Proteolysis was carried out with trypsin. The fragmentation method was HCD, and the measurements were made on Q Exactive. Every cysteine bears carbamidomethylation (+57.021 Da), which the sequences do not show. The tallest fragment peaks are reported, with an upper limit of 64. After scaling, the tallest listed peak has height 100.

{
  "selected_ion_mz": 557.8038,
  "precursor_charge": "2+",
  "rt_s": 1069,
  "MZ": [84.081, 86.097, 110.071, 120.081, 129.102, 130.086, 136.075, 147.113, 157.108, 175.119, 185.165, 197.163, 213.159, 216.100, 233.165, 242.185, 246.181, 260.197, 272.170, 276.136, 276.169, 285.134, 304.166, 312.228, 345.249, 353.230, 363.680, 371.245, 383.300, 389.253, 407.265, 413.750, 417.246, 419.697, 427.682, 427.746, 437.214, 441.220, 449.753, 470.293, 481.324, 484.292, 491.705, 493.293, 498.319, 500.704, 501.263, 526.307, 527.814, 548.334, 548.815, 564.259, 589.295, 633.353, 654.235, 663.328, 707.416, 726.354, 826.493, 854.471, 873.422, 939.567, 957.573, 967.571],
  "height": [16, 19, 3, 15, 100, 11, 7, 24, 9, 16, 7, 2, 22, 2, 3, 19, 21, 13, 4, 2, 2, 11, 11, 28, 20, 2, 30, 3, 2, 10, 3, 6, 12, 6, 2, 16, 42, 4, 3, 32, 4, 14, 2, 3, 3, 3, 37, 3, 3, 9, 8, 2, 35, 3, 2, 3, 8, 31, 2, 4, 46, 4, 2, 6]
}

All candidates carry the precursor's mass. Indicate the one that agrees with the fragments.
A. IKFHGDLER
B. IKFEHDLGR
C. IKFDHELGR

Select A (IKFHGDLER). How many b and y ions does each candidate match? 11 for A, 8 for B and 8 for C.

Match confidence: 0.99
Peak labels: {"imm. K-NH3": 84.081, "imm. L/I": 86.097, "imm. H": 110.071, "imm. F": 120.081, "y1-H2O+": 157.108, "y1+": 175.119, "b2+": 242.185, "KF internal": 276.169, "FH internal": 285.134, "y2+": 304.166, "y6++": 363.680, "b3-H2O+": 371.245, "b3+": 389.253, "y3+": 417.246, "y7++": 437.214, "y8++": 501.263, "y5+": 589.295, "y6+": 726.354, "y7+": 873.422}
Likely also present: RPVKPEFIK, charge 2, m/z 557.34; its peaks: y1+ 147.113, y2+ 260.197, b3+ 353.230, y3+ 407.265, b4+ 481.324, b6+ 707.416, y8+ 957.573, b8+ 967.571